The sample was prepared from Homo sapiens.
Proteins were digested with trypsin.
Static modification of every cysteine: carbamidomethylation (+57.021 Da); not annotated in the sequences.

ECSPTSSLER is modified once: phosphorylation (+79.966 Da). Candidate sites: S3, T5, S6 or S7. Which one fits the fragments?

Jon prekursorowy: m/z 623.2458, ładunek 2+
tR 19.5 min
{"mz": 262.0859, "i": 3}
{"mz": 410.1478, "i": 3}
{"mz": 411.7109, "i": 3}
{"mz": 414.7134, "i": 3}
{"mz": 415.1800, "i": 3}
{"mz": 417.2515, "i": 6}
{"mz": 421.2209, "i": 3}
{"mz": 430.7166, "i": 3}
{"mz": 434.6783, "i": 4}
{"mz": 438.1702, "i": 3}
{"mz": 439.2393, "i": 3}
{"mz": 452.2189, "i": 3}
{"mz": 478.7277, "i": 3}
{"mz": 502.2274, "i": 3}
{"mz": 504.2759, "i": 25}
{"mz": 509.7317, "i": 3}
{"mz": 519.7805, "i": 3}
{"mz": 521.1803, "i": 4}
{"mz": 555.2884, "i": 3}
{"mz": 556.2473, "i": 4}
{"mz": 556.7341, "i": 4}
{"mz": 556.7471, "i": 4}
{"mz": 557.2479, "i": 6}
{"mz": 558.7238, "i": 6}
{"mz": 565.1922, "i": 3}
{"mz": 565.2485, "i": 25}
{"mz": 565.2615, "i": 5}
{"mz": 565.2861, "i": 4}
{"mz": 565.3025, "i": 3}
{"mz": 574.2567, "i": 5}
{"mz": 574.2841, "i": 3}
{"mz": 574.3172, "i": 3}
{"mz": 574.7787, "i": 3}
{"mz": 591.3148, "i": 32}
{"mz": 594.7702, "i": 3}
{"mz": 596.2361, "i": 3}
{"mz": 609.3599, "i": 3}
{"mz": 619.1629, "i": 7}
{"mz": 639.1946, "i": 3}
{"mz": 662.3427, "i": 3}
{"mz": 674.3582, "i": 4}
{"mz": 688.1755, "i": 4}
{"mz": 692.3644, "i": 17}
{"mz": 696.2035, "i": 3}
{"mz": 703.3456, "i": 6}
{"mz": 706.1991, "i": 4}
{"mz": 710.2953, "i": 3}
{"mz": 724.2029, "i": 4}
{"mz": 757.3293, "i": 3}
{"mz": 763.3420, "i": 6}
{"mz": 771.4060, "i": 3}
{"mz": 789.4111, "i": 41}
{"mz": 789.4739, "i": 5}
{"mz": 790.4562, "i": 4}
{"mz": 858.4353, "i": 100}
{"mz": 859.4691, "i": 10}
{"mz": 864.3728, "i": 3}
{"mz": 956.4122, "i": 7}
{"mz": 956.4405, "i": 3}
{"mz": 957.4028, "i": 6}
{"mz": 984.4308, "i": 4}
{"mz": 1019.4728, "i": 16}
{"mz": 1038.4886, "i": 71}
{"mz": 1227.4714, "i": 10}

Checked against y6 at 692.3644 and y7 at 789.4111: S3 fits, no fit for T5. What is seen for y5 at 591.3148, y6 at 692.3644 and y7 at 789.4111 fits S3 and does not fit S6. Modification at S3 explains y4 at 504.2759, y5 at 591.3148 and y7 at 789.4111; modification at S7 does not. ECS(+79.97)PTSSLER, modified at S3.

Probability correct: 99%
Assignments:
262.0859 → a2
417.2515 → y3
504.2759 → y4
509.7317 → y9-98(2+)
558.7238 → y9(2+)
574.2567 → prec-98(2+)
574.2841 → y5-17
591.3148 → y5
674.3582 → y6-18
692.3644 → y6
724.2029 → b6-18
771.4060 → y7-18
789.4111 → y7
858.4353 → y8-98
956.4122 → y8